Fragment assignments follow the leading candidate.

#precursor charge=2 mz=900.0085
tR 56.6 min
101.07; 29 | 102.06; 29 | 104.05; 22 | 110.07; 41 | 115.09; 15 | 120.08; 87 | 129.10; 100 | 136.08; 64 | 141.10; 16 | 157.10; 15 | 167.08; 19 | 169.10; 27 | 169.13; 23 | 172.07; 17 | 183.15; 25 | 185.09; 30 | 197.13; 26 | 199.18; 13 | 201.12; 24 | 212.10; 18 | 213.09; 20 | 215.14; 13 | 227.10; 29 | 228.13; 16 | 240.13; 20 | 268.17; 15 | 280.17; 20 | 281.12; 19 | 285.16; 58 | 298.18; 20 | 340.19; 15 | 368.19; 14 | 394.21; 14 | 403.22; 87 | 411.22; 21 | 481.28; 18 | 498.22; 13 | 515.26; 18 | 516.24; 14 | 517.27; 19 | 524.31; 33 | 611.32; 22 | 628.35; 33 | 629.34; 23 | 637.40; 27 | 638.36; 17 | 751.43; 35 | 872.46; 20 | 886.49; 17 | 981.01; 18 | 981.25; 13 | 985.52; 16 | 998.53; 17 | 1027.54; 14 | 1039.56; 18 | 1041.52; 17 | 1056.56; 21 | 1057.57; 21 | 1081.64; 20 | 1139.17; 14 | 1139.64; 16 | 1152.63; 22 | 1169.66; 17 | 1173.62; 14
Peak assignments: y4 (403.22), y5 (517.27), b2 (172.07), b3 (285.16), b8 (872.46), b9 (985.52), b10 (1056.56), b11 (1169.66), y2-H2O (201.12), b5-H2O (515.26), b5-NH3 (516.24), b6-H2O (628.35), b6-NH3 (629.34), b10-NH3 (1039.56), b11-NH3 (1152.63), int(PSL-H2O) (280.17), int(PSL) (298.18), int(LPE) (340.19), int(PELA) (411.22), int(PELAI) (524.31), int(PELAIL) (637.40), immonium E (102.06), immonium F (120.08), b10 M+1 (1057.57)
Hits: {"NGLFTLPELAILNPSLS": "probable, 90%"}
PTMs: none; Molecular formula: C83H135N19O25; Monoisotopic mass: 1797.9877 Da; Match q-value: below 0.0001; Taxon: Akkermansia muciniphila

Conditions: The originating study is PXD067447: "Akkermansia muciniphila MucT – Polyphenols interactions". Sample organism: Akkermansia muciniphila ATCC BAA-835. Experimental condition: strain: MucT (ATCC BAA-835); material: cells; medium: basal medium; treatment: vehicle control; time: 21 h. Protease used: trypsin. Spectra were recorded on Orbitrap Exploris 480 using HCD fragmentation.